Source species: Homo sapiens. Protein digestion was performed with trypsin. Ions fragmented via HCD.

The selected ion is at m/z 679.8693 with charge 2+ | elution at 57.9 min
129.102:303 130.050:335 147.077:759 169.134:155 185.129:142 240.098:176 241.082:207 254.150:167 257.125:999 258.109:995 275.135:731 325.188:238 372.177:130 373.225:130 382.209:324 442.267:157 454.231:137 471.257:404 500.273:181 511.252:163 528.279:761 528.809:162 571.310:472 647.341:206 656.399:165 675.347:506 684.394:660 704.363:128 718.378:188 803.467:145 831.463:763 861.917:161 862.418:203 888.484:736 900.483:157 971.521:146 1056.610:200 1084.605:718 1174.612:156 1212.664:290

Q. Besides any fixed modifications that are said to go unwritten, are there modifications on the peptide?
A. None to report.

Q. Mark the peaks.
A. y1-NH3 (130.050), y1 (147.077), b2 (185.129), int GPV (254.150), y2-H2O (257.125), y2-NH3 (258.109), y2 (275.135), int PVQ (325.188), int EEI (372.177), int GPVQ (382.209), b4 (442.267), y4-NH3 (454.231), y4 (471.257), int KEEI (500.273), y5-NH3 (511.252), y5 (528.279), b5 (571.310), a6 (656.399), y6 (675.347), b6 (684.394), a7 (803.467), b7 (831.463), b8 (888.484), a10 (1056.610), b10 (1084.605), y10 (1174.612), b11 (1212.664)

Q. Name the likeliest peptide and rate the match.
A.
1. IAKEEIFGPVQQ (99%)

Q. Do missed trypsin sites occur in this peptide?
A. 1, namely after K3.

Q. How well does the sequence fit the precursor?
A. Calculated m/z 679.8694 implies an error of -0.1 ppm.

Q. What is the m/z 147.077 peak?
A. m/z 147.077 is due to y1, that is, the last residue (Q), charge 1+.

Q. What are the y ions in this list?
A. y1, y2, y4, y5, y6 and y10.